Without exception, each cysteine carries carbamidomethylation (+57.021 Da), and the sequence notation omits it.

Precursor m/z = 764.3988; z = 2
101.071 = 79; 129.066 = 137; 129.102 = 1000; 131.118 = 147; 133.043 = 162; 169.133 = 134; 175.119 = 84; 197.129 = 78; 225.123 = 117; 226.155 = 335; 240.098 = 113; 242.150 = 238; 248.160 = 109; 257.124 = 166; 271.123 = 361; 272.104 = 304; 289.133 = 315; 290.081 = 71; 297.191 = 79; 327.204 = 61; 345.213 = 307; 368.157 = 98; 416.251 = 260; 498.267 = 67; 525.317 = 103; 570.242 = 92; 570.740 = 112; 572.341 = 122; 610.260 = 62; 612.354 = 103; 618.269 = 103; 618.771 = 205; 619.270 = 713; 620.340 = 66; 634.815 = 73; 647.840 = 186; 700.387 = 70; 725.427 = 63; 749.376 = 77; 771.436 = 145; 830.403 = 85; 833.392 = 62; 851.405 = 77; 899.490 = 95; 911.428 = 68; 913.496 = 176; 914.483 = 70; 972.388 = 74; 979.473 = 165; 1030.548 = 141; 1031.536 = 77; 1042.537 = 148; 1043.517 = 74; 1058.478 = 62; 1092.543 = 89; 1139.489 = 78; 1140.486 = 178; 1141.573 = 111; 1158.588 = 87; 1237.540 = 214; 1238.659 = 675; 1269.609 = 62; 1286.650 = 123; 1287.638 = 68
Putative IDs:
  IQQQMQAQGVAPKT, probability 99%
Modified residues: none
Chemical formula: C64H110N20O21S
Share of listed intensity explained: 21%
Bond coverage: 9 of 13
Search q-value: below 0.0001
Observed mass: 1526.783 Da
Order not fixed by the main ion series: I1-Q2, A7-Q8, G9-V10, K13-T14
Fragment matches: y3 (345.213), y4 (416.251), b2 (242.150), int. AQG (257.124), y8 (771.436), y12 (1286.650), y6 (572.341), b2-NH3 (225.123), y11-NH3 (1141.573), y2 (248.160), y9 (899.490), y11 (1158.588), int. APK (297.191), imm Q (101.071), b4 (498.267), y3-H2O (327.204)

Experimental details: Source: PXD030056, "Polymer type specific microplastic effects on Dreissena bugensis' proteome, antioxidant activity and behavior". Sample species: Dreissena rostriformis bugensis. The sample: material: digestive gland. Protein digestion was performed with trypsin. Instrument for these spectra: Q Exactive HF-X.